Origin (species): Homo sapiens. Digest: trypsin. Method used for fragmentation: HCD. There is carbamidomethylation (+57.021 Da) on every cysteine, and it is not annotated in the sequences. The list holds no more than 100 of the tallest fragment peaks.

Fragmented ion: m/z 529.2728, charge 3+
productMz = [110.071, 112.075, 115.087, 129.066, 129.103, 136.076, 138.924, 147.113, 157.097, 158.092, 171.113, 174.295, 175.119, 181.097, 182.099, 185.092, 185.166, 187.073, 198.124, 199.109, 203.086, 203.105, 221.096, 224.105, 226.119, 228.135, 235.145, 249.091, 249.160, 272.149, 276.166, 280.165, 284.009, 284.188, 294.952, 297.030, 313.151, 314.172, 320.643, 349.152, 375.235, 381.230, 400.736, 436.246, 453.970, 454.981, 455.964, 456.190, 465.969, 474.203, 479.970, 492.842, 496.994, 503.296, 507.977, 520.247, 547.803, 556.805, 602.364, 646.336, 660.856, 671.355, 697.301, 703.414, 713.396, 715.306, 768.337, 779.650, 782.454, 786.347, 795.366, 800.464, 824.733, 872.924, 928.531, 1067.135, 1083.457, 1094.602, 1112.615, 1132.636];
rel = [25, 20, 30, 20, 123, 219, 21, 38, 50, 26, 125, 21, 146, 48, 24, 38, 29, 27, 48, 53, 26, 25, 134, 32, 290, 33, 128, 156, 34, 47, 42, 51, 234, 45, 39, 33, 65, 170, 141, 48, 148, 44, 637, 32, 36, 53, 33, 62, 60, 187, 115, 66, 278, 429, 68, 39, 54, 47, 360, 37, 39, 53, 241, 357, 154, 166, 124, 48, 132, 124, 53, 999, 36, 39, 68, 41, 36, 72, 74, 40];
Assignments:
ion	m/z
y1	175.119
y2	276.166
y3	375.235
y4	503.296
y5	602.364
y6	703.414
y7	800.464
y7++	400.736
y9	928.531
y11	1112.615
y11++	556.805
b2	249.091
b4	474.203
b7	715.306
b8	786.347
y1-NH3	158.092
y7-H2O	782.454
y11-H2O	1094.602
y11-H2O++	547.803
y13-NH3++	660.856
b2-CH4SO	185.092
b4-H2O	456.190
b7-H2O	697.301
b8-H2O	768.337
a2	221.096
internal GA	129.066
internal TP-CO	171.113
internal TP-H2O	181.097
internal PQ-CO	198.124
internal TP	199.109
internal PQ	226.119
internal VQ	228.135
internal QPS	313.151
Shortlist:
- M(+15.99)TPQPSGAPTVQVTR | very strong
Mods: oxidation on M1
Elemental formula: C66H112N20O23S
Calculated monoisotopic mass: 1584.7930 Da
Precursor error: +2.3 ppm
Cleavages seen: 11 of 14
Neutral mass: 1584.797 Da